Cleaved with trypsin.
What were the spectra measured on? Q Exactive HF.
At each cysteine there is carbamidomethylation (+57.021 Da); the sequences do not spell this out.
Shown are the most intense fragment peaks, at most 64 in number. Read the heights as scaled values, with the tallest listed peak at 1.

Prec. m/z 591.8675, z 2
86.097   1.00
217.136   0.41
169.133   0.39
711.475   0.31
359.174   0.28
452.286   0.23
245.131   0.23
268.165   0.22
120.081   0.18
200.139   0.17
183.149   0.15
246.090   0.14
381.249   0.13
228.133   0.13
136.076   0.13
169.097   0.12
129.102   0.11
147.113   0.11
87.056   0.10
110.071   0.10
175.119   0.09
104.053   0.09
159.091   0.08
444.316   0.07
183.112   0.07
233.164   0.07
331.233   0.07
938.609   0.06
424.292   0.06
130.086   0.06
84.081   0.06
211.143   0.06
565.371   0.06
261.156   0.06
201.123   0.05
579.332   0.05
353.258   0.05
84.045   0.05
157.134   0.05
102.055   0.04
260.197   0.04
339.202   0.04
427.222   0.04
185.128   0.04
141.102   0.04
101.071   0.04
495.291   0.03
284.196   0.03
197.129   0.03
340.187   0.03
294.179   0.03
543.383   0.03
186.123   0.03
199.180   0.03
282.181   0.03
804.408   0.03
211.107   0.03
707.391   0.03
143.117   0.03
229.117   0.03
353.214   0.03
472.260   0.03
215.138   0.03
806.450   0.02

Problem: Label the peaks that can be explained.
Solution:
ion	m/z
y1 +K	147.113
y2 +I	260.197
y3 +A	331.233
y4 +I	444.316
y5 +V	543.383
y7 +PA	711.475
y9 +NI	938.609
b2 +IM	245.131
b3 +N	359.174
b4 +I	472.260
y1-H2O	129.102
y1-NH3	130.086
a2	217.136
internal PA-CO	141.102
internal IA-CO	157.134
internal PA	169.097
internal IP-CO	183.149
internal IA	185.128
internal NI-CO	200.139
internal IP	211.143
internal NI	228.133
internal MN	246.090
internal PAV	268.165
internal IPA	282.181
internal AVI	284.196
internal IPAV	381.249
internal PAVIA	452.286
internal PAVIAI	565.371
immonium K-NH3	84.081
immonium L/I	86.097
immonium N	87.056
immonium M	104.053

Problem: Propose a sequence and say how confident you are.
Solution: {"IMNIPAVIAIK": "99%"}